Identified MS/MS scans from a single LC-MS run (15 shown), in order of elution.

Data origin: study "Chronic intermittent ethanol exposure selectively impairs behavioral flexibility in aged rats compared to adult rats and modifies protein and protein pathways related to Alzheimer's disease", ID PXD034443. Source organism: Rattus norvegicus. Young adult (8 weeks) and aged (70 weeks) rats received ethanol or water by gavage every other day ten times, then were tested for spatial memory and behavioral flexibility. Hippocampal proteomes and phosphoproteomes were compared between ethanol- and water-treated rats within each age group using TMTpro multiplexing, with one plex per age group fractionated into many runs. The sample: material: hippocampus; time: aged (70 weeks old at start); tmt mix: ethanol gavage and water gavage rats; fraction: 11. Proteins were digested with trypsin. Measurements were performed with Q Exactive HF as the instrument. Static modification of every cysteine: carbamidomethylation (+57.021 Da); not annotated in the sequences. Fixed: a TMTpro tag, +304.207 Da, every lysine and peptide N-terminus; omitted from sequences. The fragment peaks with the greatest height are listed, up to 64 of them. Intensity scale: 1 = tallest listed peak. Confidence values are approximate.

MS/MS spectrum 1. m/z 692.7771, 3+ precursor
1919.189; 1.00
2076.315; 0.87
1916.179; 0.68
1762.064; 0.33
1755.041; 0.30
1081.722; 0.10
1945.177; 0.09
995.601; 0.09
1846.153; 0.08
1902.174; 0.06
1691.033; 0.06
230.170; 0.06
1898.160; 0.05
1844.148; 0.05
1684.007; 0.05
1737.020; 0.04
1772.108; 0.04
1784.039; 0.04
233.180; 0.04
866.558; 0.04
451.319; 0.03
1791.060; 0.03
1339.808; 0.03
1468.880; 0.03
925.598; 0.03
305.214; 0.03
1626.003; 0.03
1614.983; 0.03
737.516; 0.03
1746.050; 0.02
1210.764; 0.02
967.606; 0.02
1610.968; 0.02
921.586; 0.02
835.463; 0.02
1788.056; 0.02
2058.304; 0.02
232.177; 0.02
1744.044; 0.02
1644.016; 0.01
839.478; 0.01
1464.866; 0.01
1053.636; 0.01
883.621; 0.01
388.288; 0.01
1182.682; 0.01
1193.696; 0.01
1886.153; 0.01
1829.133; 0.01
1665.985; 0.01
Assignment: KEEPTKK
Probability: 90%
Molecular formula: C69[13C]28H166N14[15N]8O25; Error: -0.1 ppm; Taxon: Rattus norvegicus; Residues whose order the peaks leave open: P4-T5
Assignments: y1 at 451.319; y2 at 883.621; y4 at 1081.722; y5 at 1210.764; y6 at 1339.808; b1 at 737.516; b2 at 866.558; b3 at 995.601; b5 at 1193.696; b6 at 1626.003; a3 at 967.606; precursor at 2076.315; whole tag at 305.214

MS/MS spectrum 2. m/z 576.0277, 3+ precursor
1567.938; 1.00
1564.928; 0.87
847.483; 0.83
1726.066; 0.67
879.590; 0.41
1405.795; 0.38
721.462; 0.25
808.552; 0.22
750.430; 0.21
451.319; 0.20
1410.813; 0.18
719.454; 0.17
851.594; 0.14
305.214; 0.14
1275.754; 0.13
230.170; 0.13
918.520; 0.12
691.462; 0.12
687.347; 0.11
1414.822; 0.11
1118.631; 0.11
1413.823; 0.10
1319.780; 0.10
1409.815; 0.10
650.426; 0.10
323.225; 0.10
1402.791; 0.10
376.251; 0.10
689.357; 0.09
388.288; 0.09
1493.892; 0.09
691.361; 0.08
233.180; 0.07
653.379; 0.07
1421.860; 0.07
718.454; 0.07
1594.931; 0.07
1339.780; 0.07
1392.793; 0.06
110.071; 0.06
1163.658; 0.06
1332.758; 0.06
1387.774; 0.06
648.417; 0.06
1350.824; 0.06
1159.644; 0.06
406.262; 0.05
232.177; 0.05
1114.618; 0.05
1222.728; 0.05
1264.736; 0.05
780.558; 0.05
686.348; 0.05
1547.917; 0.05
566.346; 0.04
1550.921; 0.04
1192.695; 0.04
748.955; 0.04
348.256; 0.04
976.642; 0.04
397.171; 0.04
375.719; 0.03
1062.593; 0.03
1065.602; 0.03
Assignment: AKAPPSDK
Probability: 99%
Molecular formula: C59[13C]21H135N13[15N]6O21; Error: +0.4 ppm; Taxon: Rattus norvegicus; Residues whose order the peaks leave open: none
Assignments: y1 at 451.319; y2 at 566.346; y3 at 653.379; y4 at 750.430; y4^2 at 375.719; y5 at 847.483; y6 at 918.520; y7 at 1350.824; b1 at 376.251; b2 at 808.552; b3 at 879.590; b4 at 976.642; b7 at 1275.754; a1 at 348.256; a2 at 780.558; a3 at 851.594; precursor at 1726.066; internal-PPSD at 397.171; whole tag at 305.214

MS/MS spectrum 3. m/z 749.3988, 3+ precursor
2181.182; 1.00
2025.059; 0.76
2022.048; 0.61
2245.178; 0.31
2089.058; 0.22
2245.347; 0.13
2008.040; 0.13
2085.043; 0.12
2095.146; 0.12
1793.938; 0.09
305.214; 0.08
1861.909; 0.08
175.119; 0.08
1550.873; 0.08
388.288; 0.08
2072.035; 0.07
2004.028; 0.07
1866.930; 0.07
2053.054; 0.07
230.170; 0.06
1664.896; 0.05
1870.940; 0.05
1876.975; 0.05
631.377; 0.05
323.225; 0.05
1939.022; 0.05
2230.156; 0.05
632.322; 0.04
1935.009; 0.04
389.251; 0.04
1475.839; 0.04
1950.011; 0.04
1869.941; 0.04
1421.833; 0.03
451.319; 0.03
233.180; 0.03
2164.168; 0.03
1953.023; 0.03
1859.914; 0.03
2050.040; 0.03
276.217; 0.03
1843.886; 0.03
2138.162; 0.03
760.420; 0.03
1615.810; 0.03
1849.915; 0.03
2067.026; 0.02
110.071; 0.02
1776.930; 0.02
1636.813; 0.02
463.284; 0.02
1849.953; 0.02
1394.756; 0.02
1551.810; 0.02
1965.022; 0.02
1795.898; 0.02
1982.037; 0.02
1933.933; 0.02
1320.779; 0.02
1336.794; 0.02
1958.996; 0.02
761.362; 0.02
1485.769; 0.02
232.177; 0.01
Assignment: M[+15.9949]EDETQKELETLR
Probability: 90%
Molecular formula: C82[13C]14H162N20[15N]4O34S; Error: -0.5 ppm; Residues whose order the peaks leave open: M1-D3, Q6-K7, L9-E10
Assignments: y1 at 175.119; y3 at 389.251; y5 at 631.377; y6 at 760.420; y8 at 1320.779; y9 at 1421.833; y10 at 1550.873; b8 at 1615.810; b11 at 1958.996; y12-H2O at 1776.930; b3-CH4SO at 632.322; b4-CH4SO at 761.362; b8-CH4SO at 1551.810; b9-CH4SO at 1664.896; b10-CH4SO at 1793.938; whole tag at 305.214

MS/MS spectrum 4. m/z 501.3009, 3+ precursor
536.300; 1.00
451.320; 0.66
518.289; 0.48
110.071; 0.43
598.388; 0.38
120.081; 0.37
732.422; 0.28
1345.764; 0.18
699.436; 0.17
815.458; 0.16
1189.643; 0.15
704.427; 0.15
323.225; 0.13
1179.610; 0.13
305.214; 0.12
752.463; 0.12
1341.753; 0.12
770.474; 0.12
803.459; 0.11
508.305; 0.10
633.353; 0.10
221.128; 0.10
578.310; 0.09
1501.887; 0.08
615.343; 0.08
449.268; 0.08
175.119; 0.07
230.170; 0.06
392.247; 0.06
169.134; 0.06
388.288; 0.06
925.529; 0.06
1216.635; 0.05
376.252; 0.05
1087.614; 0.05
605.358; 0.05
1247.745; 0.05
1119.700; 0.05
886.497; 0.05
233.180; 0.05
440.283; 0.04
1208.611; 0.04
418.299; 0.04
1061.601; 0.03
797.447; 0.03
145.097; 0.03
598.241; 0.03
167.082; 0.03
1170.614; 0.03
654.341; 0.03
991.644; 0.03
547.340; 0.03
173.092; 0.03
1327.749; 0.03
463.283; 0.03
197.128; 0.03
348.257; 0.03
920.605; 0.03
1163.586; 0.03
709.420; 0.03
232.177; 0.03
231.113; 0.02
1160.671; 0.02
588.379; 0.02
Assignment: SGSPVATFK
Probability: 99%
Molecular formula: C56[13C]14H114N12[15N]4O19; Error: +0.8 ppm; Residues whose order the peaks leave open: none
Assignments: y1 at 451.320; y2 at 598.388; y3 at 699.436; y4 at 770.474; b1 at 392.247; b2 at 449.268; b3 at 536.300; b4 at 633.353; b5 at 732.422; b6 at 803.459; y4-H2O at 752.463; b3-H2O at 518.289; b4-H2O at 615.343; b7-H2O at 886.497; a3 at 508.305; a4 at 605.358; a5 at 704.427; precursor at 1501.887; internal-AT-CO at 145.097; internal-PV-CO at 169.134; internal-AT at 173.092; internal-PV at 197.128; F immonium at 120.081; whole tag at 305.214

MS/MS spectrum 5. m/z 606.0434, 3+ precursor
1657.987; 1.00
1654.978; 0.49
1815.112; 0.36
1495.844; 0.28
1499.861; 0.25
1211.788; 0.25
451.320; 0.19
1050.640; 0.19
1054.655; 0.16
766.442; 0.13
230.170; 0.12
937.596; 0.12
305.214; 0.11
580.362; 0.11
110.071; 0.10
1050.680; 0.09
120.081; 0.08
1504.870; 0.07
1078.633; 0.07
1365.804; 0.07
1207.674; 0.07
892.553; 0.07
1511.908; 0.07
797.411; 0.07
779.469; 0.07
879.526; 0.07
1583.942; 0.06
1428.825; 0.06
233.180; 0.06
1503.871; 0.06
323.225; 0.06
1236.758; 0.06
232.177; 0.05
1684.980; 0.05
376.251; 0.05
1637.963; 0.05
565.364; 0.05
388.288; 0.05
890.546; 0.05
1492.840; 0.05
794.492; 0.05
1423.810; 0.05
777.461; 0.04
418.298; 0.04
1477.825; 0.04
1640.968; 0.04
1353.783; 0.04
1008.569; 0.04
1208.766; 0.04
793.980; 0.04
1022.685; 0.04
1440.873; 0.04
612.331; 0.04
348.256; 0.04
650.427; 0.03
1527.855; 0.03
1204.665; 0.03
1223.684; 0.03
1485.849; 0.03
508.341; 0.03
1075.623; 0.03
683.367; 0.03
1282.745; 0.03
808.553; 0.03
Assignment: AKELWEK
Probability: 99%
Molecular formula: C66[13C]21H141N13[15N]6O21; Error: +0.4 ppm; Residues whose order the peaks leave open: none
Assignments: y1 at 451.320; y2 at 580.362; y3 at 766.442; y4 at 879.526; y5 at 1008.569; y6 at 1440.873; b1 at 376.251; b2 at 808.553; b3 at 937.596; b4 at 1050.680; b5 at 1236.758; b6 at 1365.804; a1 at 348.256; a4 at 1022.685; a5 at 1208.766; whole tag at 305.214

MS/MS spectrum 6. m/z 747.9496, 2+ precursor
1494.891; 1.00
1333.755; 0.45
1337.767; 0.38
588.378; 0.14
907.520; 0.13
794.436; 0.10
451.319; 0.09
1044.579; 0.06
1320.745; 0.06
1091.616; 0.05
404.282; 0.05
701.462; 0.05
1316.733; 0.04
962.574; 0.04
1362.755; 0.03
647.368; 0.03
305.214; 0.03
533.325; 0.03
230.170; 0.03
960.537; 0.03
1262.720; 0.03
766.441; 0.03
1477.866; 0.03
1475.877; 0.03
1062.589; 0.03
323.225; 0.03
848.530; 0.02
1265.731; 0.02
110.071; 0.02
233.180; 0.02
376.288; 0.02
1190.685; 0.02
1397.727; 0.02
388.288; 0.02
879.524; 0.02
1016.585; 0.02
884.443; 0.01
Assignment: VENFIHK
Probability: 99%
Molecular formula: C57[13C]14H113N13[15N]4O17; Error: -0.3 ppm; Taxon: Rattus norvegicus; Residues whose order the peaks leave open: none
Assignments: y1 at 451.319; y2 at 588.378; y3 at 701.462; y4 at 848.530; y5 at 962.574; y6 at 1091.616; b1 at 404.282; b2 at 533.325; b3 at 647.368; b4 at 794.436; b5 at 907.520; b6 at 1044.579; a1 at 376.288; a4 at 766.441; a5 at 879.524; a6 at 1016.585; precursor at 1494.891; H immonium at 110.071; whole tag at 305.214

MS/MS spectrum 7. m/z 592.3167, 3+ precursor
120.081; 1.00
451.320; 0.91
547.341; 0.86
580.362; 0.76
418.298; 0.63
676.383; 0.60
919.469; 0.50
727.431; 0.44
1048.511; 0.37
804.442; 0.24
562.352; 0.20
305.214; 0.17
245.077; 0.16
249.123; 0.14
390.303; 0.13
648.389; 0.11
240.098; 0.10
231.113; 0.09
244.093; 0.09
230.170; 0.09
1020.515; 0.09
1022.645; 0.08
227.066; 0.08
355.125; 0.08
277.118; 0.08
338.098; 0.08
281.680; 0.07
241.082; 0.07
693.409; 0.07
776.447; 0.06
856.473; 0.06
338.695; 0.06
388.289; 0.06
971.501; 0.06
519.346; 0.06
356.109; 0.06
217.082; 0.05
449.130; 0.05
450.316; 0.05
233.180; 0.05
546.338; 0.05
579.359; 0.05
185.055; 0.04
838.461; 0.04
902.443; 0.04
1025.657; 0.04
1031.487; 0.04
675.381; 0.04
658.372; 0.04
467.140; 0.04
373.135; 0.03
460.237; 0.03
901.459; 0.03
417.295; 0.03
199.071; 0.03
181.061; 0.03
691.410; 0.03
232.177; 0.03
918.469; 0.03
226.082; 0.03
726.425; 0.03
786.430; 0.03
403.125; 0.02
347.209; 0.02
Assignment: LEEQDEFEK
Probability: 99%
Molecular formula: C66[13C]14H125N13[15N]4O27; Error: +0.0 ppm; Taxon: Rattus norvegicus; Residues whose order the peaks leave open: none
Assignments: y1 at 451.320; y2 at 580.362; y3 at 727.431; y4 at 856.473; y5 at 971.501; b1 at 418.298; b2 at 547.341; b3 at 676.383; b4 at 804.442; b5 at 919.469; b6 at 1048.511; y2-H2O at 562.352; y2-H2O^2 at 281.680; y4-H2O at 838.461; b3-H2O at 658.372; b4-H2O at 786.430; b5-H2O at 901.459; b5-NH3 at 902.443; b6-NH3 at 1031.487; a1 at 390.303; a2 at 519.346; a3 at 648.389; a4 at 776.447; a6 at 1020.515; internal-DE-CO at 217.082; internal-DE-H2O at 227.066; internal-QD at 244.093; internal-DE at 245.077; internal-EF-CO at 249.123; internal-EF at 277.118; internal-EQD-H2O at 355.125; internal-EQD at 373.135; F immonium at 120.081; whole tag at 305.214

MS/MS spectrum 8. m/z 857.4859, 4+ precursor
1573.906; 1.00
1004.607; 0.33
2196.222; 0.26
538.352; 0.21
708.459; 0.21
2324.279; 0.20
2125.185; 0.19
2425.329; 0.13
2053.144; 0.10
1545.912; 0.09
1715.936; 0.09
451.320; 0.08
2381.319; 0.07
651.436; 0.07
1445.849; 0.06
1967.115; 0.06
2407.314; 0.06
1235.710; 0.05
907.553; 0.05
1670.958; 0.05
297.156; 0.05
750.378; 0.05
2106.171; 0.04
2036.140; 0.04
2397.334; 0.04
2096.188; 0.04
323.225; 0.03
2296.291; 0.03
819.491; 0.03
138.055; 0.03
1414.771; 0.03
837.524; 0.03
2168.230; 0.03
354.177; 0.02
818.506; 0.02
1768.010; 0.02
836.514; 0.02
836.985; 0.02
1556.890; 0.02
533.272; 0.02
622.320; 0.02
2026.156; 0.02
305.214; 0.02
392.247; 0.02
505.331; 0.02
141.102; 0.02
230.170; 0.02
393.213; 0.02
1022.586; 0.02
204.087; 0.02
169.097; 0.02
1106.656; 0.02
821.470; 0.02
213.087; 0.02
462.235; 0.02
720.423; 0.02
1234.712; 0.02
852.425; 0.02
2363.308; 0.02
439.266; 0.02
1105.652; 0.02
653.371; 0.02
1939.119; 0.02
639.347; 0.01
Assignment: SISQTVTGRPLQPPPTSAAQTPAQGLSK
Probability: 99%
Molecular formula: C137[13C]14H254N38[15N]4O47; Error: +0.5 ppm; Taxon: Rattus norvegicus; Residues whose order the peaks leave open: S3-Q4, V6-R9, P10-Q20
Assignments: y1 at 451.320; y2 at 538.352; y3 at 651.436; y4 at 708.459; y5 at 836.514; y6 at 907.553; y7 at 1004.607; y8 at 1105.652; b1 at 392.247; b2 at 505.331; b4 at 720.423; b5 at 821.470; b9 at 1234.712; y5-H2O at 818.506; y5-NH3 at 819.491; internal-PAQ at 297.156; internal-PAQG at 354.177; internal-PPPT at 393.213; whole tag at 305.214; y8 M+1 at 1106.656

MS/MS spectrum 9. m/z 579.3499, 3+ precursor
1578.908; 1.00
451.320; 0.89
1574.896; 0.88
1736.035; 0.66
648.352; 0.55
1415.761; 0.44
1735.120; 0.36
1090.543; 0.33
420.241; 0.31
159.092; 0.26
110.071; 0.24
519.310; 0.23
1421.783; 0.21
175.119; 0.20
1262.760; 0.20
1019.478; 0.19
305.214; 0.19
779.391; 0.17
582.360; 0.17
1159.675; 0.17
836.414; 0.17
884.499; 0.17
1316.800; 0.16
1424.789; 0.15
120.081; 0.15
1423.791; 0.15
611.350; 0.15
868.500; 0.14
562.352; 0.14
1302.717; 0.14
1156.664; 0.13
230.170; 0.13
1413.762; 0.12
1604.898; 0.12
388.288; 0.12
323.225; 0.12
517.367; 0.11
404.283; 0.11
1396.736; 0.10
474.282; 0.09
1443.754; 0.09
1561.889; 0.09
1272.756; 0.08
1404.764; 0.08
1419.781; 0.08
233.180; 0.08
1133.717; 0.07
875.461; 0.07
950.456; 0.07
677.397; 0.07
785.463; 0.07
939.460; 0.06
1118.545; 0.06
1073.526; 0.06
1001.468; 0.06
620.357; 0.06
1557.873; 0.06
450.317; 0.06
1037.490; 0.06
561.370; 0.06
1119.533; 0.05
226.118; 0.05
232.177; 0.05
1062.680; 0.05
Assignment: DKPLAEWLR
Probability: 90%
Molecular formula: C68[13C]14H132N16[15N]4O20; Error: +0.0 ppm; Taxon: Rattus norvegicus; Residues whose order the peaks leave open: P3-L4, W7-L8
Assignments: y1 at 175.119; y3 at 474.282; y7 at 884.499; y8 at 1316.800; b1 at 420.241; b4 at 1062.680; b5 at 1133.717; b6 at 1262.760; precursor at 1736.035; W immonium at 159.092; whole tag at 305.214

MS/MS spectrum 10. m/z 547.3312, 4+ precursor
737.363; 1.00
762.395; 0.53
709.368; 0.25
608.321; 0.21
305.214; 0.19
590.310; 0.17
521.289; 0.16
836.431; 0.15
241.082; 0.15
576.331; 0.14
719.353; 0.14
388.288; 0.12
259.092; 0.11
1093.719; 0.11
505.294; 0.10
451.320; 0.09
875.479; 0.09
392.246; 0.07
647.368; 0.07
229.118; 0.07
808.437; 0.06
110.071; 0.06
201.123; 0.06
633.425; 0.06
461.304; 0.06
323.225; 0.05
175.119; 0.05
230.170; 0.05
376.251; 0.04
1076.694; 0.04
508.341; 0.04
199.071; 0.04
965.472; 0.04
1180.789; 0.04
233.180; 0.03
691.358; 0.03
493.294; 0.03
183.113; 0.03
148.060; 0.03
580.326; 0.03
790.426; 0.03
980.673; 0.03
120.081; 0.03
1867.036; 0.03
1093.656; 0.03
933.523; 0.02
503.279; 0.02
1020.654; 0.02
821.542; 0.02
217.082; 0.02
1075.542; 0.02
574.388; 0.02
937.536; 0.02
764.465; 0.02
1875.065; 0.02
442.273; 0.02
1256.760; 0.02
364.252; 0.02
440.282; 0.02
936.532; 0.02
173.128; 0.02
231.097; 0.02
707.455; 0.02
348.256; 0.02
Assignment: AEAADLMSLKPK
Probability: 99%
Molecular formula: C79[13C]21H171N17[15N]6O27S; Error: -0.2 ppm; Residues whose order the peaks leave open: S8-L9, K10-P11
Assignments: y1 at 451.320; y3 at 980.673; y5 at 1180.789; b1 at 376.251; b2 at 505.294; b3 at 576.331; b4 at 647.368; b5 at 762.395; b6 at 875.479; b8-H2O at 1075.542; a1 at 348.256; precursor^2 at 1093.656; internal-SLK at 633.425; internal-MSLK at 764.465; whole tag at 305.214

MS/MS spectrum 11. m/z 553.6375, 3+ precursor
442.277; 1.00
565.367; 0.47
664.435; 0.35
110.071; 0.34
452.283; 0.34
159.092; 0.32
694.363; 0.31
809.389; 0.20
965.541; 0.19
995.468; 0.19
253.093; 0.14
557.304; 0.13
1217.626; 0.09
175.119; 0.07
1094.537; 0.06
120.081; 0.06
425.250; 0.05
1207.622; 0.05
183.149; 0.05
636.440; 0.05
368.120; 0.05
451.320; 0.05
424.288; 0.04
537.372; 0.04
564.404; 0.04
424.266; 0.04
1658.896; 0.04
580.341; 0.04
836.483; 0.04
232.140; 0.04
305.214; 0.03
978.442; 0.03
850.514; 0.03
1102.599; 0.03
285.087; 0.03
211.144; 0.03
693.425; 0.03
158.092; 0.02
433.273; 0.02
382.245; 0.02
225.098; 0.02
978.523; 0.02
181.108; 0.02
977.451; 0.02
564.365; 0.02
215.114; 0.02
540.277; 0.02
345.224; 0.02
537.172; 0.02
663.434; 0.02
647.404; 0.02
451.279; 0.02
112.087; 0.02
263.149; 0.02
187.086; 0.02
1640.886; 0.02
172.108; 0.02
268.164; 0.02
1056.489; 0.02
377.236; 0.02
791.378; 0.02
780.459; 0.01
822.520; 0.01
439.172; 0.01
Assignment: FLVWDHDPIGR
Probability: 99%
Molecular formula: C72[13C]7H116N18[15N]2O19; Error: +0.3 ppm; Residues whose order the peaks leave open: none
Assignments: y1 at 175.119; y2 at 232.140; y3 at 345.224; y4 at 442.277; y5 at 557.304; y6 at 694.363; y7 at 809.389; y8 at 995.468; y9 at 1094.537; y10 at 1207.622; b1 at 452.283; b2 at 565.367; b3 at 664.435; b4 at 850.514; b5 at 965.541; b6 at 1102.599; b7 at 1217.626; y1-NH3 at 158.092; y2-NH3 at 215.114; y4-H2O at 424.266; y4-NH3 at 425.250; y5-NH3 at 540.277; y7-H2O at 791.378; y8-H2O at 977.451; y8-NH3 at 978.442; a1 at 424.288; a2 at 537.372; a3 at 636.440; a4 at 822.520; precursor at 1658.896; internal-PI-CO at 183.149; internal-PI at 211.144; internal-DH-CO at 225.098; internal-DH at 253.093; internal-PIG at 268.164; internal-DHD at 368.120; internal-WDH at 439.172; H immonium at 110.071; R-NH3 immonium at 112.087; F immonium at 120.081; W immonium at 159.092; whole tag at 305.214

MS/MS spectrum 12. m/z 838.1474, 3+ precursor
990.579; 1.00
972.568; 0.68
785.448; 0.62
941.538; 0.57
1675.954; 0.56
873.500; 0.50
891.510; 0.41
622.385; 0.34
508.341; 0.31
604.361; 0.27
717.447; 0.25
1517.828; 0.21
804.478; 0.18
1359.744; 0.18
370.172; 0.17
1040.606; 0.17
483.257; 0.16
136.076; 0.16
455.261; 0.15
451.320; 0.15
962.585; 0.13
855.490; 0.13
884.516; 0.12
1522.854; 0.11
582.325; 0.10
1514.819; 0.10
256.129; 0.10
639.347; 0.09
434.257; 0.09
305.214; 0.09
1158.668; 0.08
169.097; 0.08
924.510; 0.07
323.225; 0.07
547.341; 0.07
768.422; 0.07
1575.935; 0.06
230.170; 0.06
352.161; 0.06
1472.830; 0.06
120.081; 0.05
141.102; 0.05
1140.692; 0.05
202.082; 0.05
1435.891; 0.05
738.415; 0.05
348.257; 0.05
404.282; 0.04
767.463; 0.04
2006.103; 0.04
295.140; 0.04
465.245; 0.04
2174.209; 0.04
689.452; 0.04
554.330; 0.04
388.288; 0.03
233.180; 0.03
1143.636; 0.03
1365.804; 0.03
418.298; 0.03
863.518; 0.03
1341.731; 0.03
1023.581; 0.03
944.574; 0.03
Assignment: ELGLSSVPASGGLVGVYNGK
Probability: 99%
Molecular formula: C100[13C]14H188N24[15N]4O34; Error: +0.4 ppm; Taxon: Rattus norvegicus; Residues whose order the peaks leave open: P8-A9, S10-G12
Assignments: y1 at 451.320; y2 at 508.341; y3 at 622.385; y4 at 785.448; y5 at 884.516; y6 at 941.538; y7 at 1040.606; y13 at 1522.854; b1 at 434.257; b2 at 547.341; b3 at 604.361; b4 at 717.447; b5 at 804.478; b6 at 891.510; b7 at 990.579; b9 at 1158.668; b12 at 1359.744; b13 at 1472.830; y4-NH3 at 768.422; y6-NH3 at 924.510; y7-NH3 at 1023.581; b6-H2O at 873.500; b7-H2O at 972.568; b12-H2O at 1341.731; a4 at 689.452; a6 at 863.518; a7 at 962.585; internal-PA-CO at 141.102; internal-PA at 169.097; internal-SGG at 202.082; internal-PAS at 256.129; internal-PASGG at 370.172; internal-PASGGL at 483.257; Y immonium at 136.076; whole tag at 305.214

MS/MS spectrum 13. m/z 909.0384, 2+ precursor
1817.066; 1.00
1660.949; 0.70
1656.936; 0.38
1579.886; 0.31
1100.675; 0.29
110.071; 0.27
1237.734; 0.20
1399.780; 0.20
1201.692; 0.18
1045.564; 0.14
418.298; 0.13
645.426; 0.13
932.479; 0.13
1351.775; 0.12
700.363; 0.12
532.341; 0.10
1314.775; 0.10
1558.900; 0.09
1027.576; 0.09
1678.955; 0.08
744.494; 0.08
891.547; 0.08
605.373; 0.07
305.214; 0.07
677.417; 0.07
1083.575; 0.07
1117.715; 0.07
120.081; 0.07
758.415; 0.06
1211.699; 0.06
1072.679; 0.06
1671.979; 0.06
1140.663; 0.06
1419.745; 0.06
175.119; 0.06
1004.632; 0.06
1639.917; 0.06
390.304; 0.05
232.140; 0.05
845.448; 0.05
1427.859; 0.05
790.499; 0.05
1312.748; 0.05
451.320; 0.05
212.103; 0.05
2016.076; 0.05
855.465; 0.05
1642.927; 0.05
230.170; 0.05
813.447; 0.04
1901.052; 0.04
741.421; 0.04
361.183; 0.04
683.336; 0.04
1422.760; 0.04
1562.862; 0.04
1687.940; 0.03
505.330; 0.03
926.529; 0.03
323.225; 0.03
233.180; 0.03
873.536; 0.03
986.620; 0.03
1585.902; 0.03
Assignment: LSTAITLLPLEEGR
Probability: 99%
Molecular formula: C75[13C]7H142N18[15N]2O25; Error: -0.4 ppm; Taxon: Rattus norvegicus; Residues whose order the peaks leave open: P9-E11
Assignments: y1 at 175.119; y2 at 232.140; y3 at 361.183; y6 at 700.363; y7 at 813.447; y8 at 926.529; y9 at 1027.576; y10 at 1140.663; y11 at 1211.699; y12 at 1312.748; y13 at 1399.780; b1 at 418.298; b2 at 505.330; b4 at 677.417; b5 at 790.499; b6 at 891.547; b7 at 1004.632; b8 at 1117.715; y6-NH3 at 683.336; b6-H2O at 873.536; b7-H2O at 986.620; a1 at 390.304; precursor at 1817.066; whole tag at 305.214

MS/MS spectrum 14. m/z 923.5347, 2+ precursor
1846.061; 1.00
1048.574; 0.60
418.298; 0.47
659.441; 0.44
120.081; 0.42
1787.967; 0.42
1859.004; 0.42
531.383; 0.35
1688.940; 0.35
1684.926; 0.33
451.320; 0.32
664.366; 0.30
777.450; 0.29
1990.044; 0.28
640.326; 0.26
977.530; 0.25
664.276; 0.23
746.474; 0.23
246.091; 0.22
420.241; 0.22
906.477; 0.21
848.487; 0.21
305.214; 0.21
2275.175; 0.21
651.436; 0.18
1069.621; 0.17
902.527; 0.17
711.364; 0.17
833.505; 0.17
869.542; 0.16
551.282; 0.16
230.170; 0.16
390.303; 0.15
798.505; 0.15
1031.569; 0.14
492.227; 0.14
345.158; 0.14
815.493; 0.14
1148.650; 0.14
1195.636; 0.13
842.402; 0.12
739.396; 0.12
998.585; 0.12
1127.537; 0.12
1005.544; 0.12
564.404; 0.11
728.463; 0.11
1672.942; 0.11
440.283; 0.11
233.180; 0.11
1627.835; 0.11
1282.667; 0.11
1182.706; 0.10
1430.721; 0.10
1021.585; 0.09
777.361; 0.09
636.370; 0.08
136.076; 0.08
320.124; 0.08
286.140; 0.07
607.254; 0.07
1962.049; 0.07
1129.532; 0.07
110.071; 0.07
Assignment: DMLLAEAFSLK
Probability: 99%
Molecular formula: C72[13C]14H142N14[15N]4O23S; Error: -1.0 ppm; Taxon: Rattus norvegicus; Residues whose order the peaks leave open: none
Assignments: y1 at 451.320; y2 at 564.404; y3 at 651.436; y4 at 798.505; y5 at 869.542; y6 at 998.585; y7 at 1069.621; y8 at 1182.706; b1 at 420.241; b2 at 551.282; b3 at 664.366; b4 at 777.450; b5 at 848.487; b6 at 977.530; b7 at 1048.574; b8 at 1195.636; b9 at 1282.667; a3 at 636.370; precursor at 1846.061; F immonium at 120.081; whole tag at 305.214

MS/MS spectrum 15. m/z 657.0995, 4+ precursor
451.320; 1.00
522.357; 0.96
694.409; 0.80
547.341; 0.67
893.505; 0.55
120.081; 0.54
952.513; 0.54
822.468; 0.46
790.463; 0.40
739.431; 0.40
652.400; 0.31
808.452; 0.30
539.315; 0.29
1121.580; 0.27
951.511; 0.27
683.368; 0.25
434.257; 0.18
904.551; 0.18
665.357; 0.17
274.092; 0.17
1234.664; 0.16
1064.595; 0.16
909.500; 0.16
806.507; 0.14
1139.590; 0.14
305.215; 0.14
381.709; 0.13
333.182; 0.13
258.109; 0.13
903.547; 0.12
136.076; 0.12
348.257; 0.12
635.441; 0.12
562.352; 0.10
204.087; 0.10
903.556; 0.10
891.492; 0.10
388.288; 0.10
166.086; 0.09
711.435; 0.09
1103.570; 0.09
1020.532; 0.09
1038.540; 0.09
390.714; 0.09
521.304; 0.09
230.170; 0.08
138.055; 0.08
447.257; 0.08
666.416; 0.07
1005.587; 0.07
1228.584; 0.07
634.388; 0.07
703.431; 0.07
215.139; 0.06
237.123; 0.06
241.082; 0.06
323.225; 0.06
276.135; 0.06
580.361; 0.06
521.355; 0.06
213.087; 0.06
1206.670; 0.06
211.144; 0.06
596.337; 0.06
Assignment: FSLSCTETLM[+15.9949]SELGNIAK
Probability: 90%
Molecular formula: C101[13C]14H191N23[15N]4O37S2; Error: +0.1 ppm; Taxon: Rattus norvegicus; Residues whose order the peaks leave open: F1-S2, C5-L13, G14-N15
Assignments: y1 at 451.320; y2 at 522.357; y3 at 635.441; y5 at 806.507; b2 at 539.315; b3 at 652.400; b4 at 739.431; b2-H2O at 521.304; b3-H2O at 634.388; a4 at 711.435; F immonium at 120.081; whole tag at 305.215